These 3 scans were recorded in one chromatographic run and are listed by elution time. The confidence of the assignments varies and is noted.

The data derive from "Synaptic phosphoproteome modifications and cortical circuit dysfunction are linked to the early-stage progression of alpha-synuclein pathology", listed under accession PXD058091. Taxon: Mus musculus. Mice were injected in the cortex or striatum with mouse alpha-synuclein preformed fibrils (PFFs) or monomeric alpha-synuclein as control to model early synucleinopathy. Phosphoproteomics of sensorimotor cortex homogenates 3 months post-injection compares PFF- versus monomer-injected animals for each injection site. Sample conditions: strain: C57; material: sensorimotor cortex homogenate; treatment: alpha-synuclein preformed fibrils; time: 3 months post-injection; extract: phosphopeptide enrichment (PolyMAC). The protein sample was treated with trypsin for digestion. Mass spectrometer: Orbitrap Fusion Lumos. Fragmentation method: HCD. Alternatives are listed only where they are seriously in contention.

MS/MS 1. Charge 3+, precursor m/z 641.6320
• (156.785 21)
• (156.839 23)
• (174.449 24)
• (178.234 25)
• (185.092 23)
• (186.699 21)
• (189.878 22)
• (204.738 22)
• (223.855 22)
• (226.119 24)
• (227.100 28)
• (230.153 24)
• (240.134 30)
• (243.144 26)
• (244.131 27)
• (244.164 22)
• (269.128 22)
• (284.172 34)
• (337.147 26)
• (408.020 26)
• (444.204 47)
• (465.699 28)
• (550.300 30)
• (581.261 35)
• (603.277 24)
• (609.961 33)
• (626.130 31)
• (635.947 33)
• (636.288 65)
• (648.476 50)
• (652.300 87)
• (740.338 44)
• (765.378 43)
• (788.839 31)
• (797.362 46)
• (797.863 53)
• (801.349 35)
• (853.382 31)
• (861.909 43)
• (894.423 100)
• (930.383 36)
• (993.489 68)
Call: SNKNGGN(+0.98)QEVEIAHC(+57.02)HK
Conf.: 55%
Close rivals: SNKN(+0.98)GGNQEVEIAHC(+57.02)HK (confidence 30%); SNKNGGNQ(+0.98)EVEIAHC(+57.02)HK (confidence 10%)
The doubt is over which residue is modified.
Explained peaks for the leading candidate: 243.144 [internal NK], 284.172 [y2], 337.147 [b7++], 444.204 [y3], 465.699 [b9++], 581.261 [y4], 635.947 [parent-NH3+++], 636.288 [b12++], 652.300 [y5], 740.338 [b14++], 765.378 [y6], 788.839 [y14-NH3++], 797.362 [y14++], 797.863 [y14++ 13C], 801.349 [b8], 894.423 [y7], 930.383 [b9], 993.489 [y8]

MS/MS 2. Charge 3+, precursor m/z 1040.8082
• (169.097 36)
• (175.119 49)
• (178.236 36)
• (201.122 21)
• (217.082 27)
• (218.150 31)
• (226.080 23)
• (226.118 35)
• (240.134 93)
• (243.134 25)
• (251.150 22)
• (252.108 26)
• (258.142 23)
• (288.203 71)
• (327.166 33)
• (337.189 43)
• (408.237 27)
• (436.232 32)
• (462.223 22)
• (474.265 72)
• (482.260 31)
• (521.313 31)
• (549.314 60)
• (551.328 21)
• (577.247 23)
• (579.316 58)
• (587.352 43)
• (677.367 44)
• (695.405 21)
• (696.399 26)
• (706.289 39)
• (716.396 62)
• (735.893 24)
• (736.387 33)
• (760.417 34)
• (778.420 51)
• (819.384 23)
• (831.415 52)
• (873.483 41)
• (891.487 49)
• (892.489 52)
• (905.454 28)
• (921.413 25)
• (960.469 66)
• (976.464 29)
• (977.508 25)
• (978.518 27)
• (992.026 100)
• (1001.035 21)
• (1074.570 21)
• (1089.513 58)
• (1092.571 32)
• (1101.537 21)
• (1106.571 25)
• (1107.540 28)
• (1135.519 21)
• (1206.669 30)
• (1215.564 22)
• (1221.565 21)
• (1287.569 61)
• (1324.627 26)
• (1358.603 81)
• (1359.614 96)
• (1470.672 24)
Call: AVQHLQTISNLSENQAS(+79.97)EEEDELGELR with an M+1 precursor
Conf.: 98%
Explained peaks: 175.119 [y1], 201.122 [internal IS], 217.082 [internal SE], 243.134 [internal EL], 251.150 [internal HL], 288.203 [y2], 408.237 [a4], 436.232 [b4], 474.265 [y4], 549.314 [b5], 587.352 [y5], 677.367 [b6], 716.396 [y6], 760.417 [b7-H2O], 778.420 [b7], 831.415 [y7], 873.483 [b8-H2O], 891.487 [b8], 892.489 [b8 13C], 960.469 [y8], 978.518 [b9], 1074.570 [b10-H2O], 1089.513 [y9], 1092.571 [b10], 1287.569 [y11-H3PO4], 1358.603 [y12-H3PO4], 1359.614 [y12-H3PO4 13C]

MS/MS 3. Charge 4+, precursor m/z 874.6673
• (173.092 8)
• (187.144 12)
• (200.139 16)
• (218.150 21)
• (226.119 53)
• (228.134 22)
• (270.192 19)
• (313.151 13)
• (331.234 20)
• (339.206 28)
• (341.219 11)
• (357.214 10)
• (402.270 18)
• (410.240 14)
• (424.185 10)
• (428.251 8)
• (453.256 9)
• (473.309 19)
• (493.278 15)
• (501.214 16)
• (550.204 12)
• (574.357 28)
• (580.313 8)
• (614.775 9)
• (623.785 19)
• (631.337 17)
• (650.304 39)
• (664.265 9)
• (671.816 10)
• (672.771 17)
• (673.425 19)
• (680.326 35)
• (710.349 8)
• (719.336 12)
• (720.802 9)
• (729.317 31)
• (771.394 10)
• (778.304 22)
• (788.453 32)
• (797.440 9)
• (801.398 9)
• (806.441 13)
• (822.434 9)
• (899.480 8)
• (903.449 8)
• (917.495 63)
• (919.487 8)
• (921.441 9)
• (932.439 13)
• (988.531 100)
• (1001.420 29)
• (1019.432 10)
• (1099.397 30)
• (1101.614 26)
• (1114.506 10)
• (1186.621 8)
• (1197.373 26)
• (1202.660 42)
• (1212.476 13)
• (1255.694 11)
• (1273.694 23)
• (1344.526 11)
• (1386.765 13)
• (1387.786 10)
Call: RLS(+79.97)NVS(+79.97)S(+79.97)SGSINLLESPQLATLAEDVTAALAK
Conf.: 35%
Close rivals: RLS(+79.97)NVS(+79.97)SS(+79.97)GSINLLESPQLATLAEDVTAALAK (confidence 30%); RLS(+79.97)NVSS(+79.97)S(+79.97)GSINLLESPQLATLAEDVTAALAK (confidence 15%); RLS(+79.97)NVS(+79.97)SSGS(+79.97)INLLESPQLATLAEDVTAALAK (confidence 5%)
The doubt is over which residue is modified.
Explained peaks for the leading candidate: 173.092 [internal AT], 200.139 [y2-H2O], 218.150 [y2], 226.119 [internal PQ], 228.134 [internal IN], 270.192 [b2], 313.151 [internal SPQ], 331.234 [y3], 341.219 [internal INL], 357.214 [internal ATLA], 402.270 [y4], 410.240 [internal PQLA], 428.251 [internal SINL], 453.256 [b4-H3PO4], 473.309 [y5], 574.357 [y6], 650.304 [b5], 672.771 [b12-H3PO4++], 673.425 [y7], 729.317 [b13-H3PO4++], 778.304 [b13++], 788.453 [y8], 797.440 [y16-H2O++], 899.480 [y9-H2O], 917.495 [y9], 988.531 [y10], 1101.614 [y11], 1197.373 [b10-H2O], 1202.660 [y12], 1255.694 [y13-H2O], 1273.694 [y13], 1344.526 [b12-H3PO4]